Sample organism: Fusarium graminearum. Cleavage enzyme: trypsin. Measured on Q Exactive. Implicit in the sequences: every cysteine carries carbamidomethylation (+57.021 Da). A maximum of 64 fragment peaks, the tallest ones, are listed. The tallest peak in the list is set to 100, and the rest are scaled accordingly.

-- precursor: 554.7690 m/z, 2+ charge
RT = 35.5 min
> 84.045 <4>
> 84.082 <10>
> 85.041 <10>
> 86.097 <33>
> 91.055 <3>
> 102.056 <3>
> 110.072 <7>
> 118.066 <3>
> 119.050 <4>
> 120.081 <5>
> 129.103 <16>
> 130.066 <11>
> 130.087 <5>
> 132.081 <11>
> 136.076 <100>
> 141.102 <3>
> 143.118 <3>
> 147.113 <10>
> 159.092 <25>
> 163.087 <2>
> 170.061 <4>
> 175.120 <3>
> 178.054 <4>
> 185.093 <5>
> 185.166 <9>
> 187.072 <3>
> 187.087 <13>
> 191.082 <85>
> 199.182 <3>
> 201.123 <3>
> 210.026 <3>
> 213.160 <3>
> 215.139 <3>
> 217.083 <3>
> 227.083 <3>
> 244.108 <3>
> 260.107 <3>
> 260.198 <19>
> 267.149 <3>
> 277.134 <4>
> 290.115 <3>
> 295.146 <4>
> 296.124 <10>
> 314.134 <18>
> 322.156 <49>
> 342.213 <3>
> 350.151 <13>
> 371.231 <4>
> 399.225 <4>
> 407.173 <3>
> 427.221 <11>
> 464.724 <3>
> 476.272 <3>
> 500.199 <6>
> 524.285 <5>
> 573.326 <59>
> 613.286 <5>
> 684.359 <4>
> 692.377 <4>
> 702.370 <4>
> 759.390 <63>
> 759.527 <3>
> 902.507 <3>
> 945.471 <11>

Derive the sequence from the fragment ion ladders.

The neutral mass calculated from the precursor m/z 554.7690 and charge 2+ is 1107.523 Da.

y series, read from the C-terminus, starting from water plus a proton (19.018):
y1 147.113: +128.095 = K
y2 260.198: +113.085 = L/I
y4 476.272: +216.074 = possibly D + T, or E + S
y5 573.326: +97.054 = P
y6 702.370: +129.044 = E
y7 759.390: +57.020 = G
y8 945.471: +186.081 = W
How far from the last y ion to MH+? 163.06 = Y

b series from the N-terminal end, starting value H+ (1.007):
b2 350.151: +349.144 = possibly W + Y
b3 407.173: +57.022 = G

The steps fix YWGEP(216.074 Da)LK, where a mass stands for residues that they leave open. Read L as L or I.

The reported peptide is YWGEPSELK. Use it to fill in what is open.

The gap of 216.074 is SE, calculated 216.075.
The peptide's calculated mass is 1107.524 Da.

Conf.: firm
Fragment matches:
84.045	immonium E-H2O
84.082	immonium K-NH3
86.097	immonium L/I
102.056	immonium E
129.103	y1-H2O
130.087	y1-NH3
136.076	immonium Y
147.113	y1
159.092	immonium W
185.093	internal-PS
187.072	internal-GE
217.083	internal-SE
244.108	internal-WG
260.198	y2
296.124	internal-EPS-H2O
314.134	internal-EPS
322.156	a2
350.151	b2
371.231	y3-H2O
407.173	b3
427.221	internal-PSEL
464.724	y8-NH3²⁺
476.272	y4
573.326	y5
684.359	y6-H2O
702.370	y6
759.390	y7
945.471	y8